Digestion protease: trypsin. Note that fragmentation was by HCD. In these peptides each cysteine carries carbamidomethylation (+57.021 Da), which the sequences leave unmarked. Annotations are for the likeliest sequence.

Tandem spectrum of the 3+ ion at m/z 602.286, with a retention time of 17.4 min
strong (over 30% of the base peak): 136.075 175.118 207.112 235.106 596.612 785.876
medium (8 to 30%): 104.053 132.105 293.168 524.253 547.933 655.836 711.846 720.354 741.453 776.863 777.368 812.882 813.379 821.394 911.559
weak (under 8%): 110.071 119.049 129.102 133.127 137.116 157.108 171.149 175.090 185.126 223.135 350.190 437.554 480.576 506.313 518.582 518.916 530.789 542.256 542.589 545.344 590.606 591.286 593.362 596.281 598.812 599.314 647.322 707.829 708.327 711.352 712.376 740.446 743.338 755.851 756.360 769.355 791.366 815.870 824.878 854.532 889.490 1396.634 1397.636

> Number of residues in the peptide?
14 residues.

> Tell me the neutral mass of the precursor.
It is 1803.836 Da, since (m/z − 1.00728) × 3 gives that value.

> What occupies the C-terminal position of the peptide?
R, arginine.

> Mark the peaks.
y1 +R at 175.118, y3²⁺ +NR at 223.135, y9²⁺ at 598.812, y10²⁺ +N at 655.836, y11²⁺ +E at 720.354, y11³⁺ at 480.576, y12²⁺ +M at 785.876, y12³⁺ at 524.253, y13²⁺ +A at 821.394, y13³⁺ at 547.933, b2 +YA at 235.106, b13²⁺ at 815.870, y1-H2O at 157.108, y10-NH3²⁺ at 647.322, y11-H2O²⁺ at 711.352, y11-NH3²⁺ at 711.846, y12-H2O²⁺ at 776.863, y12-NH3²⁺ at 777.368, y13-NH3²⁺ at 812.882, a2 at 207.112, p-H2O³⁺ at 596.281, p-NH3³⁺ at 596.612, imm M at 104.053, imm H at 110.071, imm Y at 136.075, y9²⁺ isotope at 599.314, y13-NH3²⁺ isotope at 813.379

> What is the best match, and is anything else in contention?
YAMENHSLREENRR (99%)